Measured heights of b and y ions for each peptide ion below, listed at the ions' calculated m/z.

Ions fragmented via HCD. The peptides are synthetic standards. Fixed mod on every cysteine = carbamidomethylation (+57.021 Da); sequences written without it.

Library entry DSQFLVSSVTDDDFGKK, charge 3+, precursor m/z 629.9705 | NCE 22
147.113	87	y1+
203.066	144	b2+
331.125	140	b3+
463.217	19	y8++
478.193	97	b4+
479.298	25	y4+
556.267	58	y10++
591.277	46	b5+
594.325	21	y5+
599.783	293	y11++
649.317	479	y12++
690.346	30	b6+
705.859	538	y13++
709.352	21	y6+
779.393	999	y14++
843.423	282	y15++
925.426	63	y8+
1198.559	39	y11+

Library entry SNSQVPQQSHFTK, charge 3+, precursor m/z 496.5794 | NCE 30
147.113	31	y1+
202.082	232	b2+
248.160	46	y2+
266.648	4	y4++
289.114	105	b3+
310.164	5	y5++
395.229	40	y3+
417.173	17	b4+
438.222	30	y7++
486.749	999	y8++
516.241	24	b5+
532.288	33	y4+
536.283	205	y9++
600.312	5	y10++
619.320	80	y5+
643.828	55	y11++
700.849	6	y12++
747.378	103	y6+
875.437	52	y7+
972.490	446	y8+
1071.558	39	y9+

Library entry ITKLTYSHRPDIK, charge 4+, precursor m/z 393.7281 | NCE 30
147.113	934	y1+
215.139	213	b2+
260.197	999	y2+
284.828	47	y7+++
343.234	136	b3+
404.234	43	b7++
426.738	238	y7++
453.258	85	y11+++
472.277	142	y4+
486.940	107	y12+++
508.270	336	y8++
558.793	454	y9++
615.336	853	y10++
628.378	264	y5+
765.437	88	y6+
852.469	159	y7+
1015.532	151	y8+

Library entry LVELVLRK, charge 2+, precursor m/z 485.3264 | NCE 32
147.113	227	y1+
213.160	298	b2+
303.214	45	y2+
342.202	108	b3+
379.250	80	y6++
416.298	84	y3+
428.784	110	y7++
515.366	179	y4+
628.450	258	y5+
757.493	999	y6+
856.561	127	y7+

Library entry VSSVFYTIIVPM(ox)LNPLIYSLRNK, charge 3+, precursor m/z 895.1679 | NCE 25
147.113	51	y1+
187.108	63	b2+
261.156	34	y2+
274.140	55	b3+
373.208	76	b4+
520.277	67	b5+
530.341	22	y4+
552.332	44	y9++
617.373	53	y5+
665.896	19	y11++
683.340	59	b6+
739.413	22	y12++
780.436	144	y6+
787.940	999	y13++
837.474	407	y14++
893.520	49	y7+
894.016	529	y15++
897.472	47	b8+
950.558	259	y16++
1001.082	411	y17++
1010.556	62	b9+
1082.614	346	y18++
1103.657	100	y9+
1109.624	42	b10+
1156.148	262	y19++
1205.682	68	y20++
1206.677	32	b11+
1217.700	61	y10+
1249.198	45	y21++
1292.714	43	y22++
1574.872	134	y13+

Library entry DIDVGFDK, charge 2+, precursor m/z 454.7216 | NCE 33
147.113	373	y1+
229.118	261	b2+
262.140	389	y2+
344.145	156	b3+
397.208	34	y7++
409.208	110	y3+
466.230	470	y4+
565.298	337	y5+
680.325	999	y6+

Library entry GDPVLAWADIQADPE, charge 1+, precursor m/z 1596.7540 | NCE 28
245.113	222	y2+
369.177	128	b4+
482.261	388	b5+
553.298	807	b6+
739.377	999	b7+
810.414	779	b8+
925.441	556	b9+
1038.526	839	b10+
1044.463	95	y9+
1166.584	333	b11+
1237.621	304	b12+
1352.648	205	b13+

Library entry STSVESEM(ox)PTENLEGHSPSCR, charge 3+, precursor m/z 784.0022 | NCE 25
189.087	100	b2+
276.119	71	b3+
372.166	7	y6++
375.187	66	b4+
400.677	9	y7++
504.230	65	b5+
519.234	69	y4+
521.740	13	y9++
578.762	30	y10++
591.262	10	b6+
606.266	54	y5+
643.283	11	y11++
693.807	12	y12++
720.305	9	b7+
742.333	762	y13++
743.325	70	y6+
800.347	47	y7+
815.851	397	y14++
867.340	39	b8+
880.372	262	y15++
923.888	846	y16++
929.389	27	y8+
988.410	999	y17++
1037.944	168	y18++
1081.460	346	y19++
1483.659	29	y13+

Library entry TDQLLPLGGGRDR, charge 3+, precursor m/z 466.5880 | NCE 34
175.119	359	y1+
217.082	132	b2+
309.159	65	y6++
345.140	112	b3+
365.701	39	y7++
414.228	999	y8++
458.225	41	b4+
470.770	453	y9++
527.312	259	y10++
591.341	218	y11++
617.311	65	y6+
648.855	64	y12++
730.395	32	y7+
827.448	90	y8+

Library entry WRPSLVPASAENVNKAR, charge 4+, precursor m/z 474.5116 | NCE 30
175.119	60	y1+
187.629	2	y3++
244.651	11	y4++
246.156	39	y2+
264.140	4	b4++
294.185	10	y5++
301.167	2	y8+++
320.682	48	b5++
330.177	2	y9+++
343.188	42	b2+
351.206	28	y6++
370.216	110	b6++
374.251	31	y3+
386.207	852	y11+++
415.728	31	y7++
418.742	21	b7++
440.240	2	b3+
451.246	58	y8++
488.294	113	y4+
494.762	344	y9++
497.777	3	b9++
518.286	3	y15+++
527.273	53	b4+
530.281	291	y10++
533.296	4	b10++
570.320	61	y16+++
578.807	999	y11++
587.362	29	y5+
597.817	67	b11++
628.341	9	y12++
640.357	551	b5+
701.405	59	y6+
739.425	231	b6+
830.448	44	y7+
836.478	4	b7+
901.485	29	y8+
988.517	72	y9+
1059.554	33	y10+

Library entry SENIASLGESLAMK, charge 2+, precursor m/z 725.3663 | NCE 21
147.113	67	y1+
217.082	116	b2+
278.153	77	y2+
331.125	390	b3+
349.190	77	y3+
444.209	369	b4+
462.274	37	y4+
515.246	235	b5+
549.307	67	y5+
560.308	8	y11++
602.278	82	b6+
617.329	138	y12++
678.349	85	y6+
681.850	8	y13++
715.362	113	b7+
735.371	673	y7+
772.384	30	b8+
848.455	217	y8+
901.426	24	b9+
935.487	646	y9+
1006.524	999	y10+
1101.542	13	b11+
1119.608	117	y11+
1172.579	31	b12+
1233.651	100	y12+
1303.620	30	b13+